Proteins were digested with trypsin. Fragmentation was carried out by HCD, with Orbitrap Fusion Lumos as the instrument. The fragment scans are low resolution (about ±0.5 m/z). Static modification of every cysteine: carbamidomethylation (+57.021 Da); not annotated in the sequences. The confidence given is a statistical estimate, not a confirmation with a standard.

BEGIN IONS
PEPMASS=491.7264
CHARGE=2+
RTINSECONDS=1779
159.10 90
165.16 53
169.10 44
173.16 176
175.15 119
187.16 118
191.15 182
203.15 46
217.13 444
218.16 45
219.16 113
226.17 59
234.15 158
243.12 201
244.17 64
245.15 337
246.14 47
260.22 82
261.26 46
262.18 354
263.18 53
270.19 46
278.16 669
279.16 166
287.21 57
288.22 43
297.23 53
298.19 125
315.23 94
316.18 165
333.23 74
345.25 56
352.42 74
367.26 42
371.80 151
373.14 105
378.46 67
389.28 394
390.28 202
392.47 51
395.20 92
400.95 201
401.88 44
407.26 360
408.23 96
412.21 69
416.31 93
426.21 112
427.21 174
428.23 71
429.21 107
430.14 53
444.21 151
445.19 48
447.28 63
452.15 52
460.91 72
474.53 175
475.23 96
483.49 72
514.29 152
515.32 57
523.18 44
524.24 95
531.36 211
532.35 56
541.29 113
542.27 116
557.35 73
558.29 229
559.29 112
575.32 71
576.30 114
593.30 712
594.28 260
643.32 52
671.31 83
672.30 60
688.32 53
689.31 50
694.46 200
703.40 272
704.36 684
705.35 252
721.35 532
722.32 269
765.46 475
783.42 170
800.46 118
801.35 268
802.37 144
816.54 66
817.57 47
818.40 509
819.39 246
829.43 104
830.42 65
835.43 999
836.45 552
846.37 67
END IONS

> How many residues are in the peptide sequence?
Peptide length = 7 residues.

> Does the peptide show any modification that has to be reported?
Negative.

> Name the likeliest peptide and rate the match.
FNQWEMK
How sure: near certain, 99%
Alternative assignments: nothing close

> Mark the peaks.
159.10: imm. W
234.15: a2
245.15: b2-NH3
260.22: y2-H2O
262.18: b2
278.16: y2
297.23: y4^2
373.14: b3-NH3
407.26: y3
408.23: y3 M+1
558.29: b4-H2O
575.32: y4-H2O
576.30: b4
593.30: y4
594.28: y4 M+1
688.32: b5-NH3
703.40: y5-H2O
721.35: y5
722.32: y5 M+1
818.40: b6-H2O or y6-NH3
835.43: y6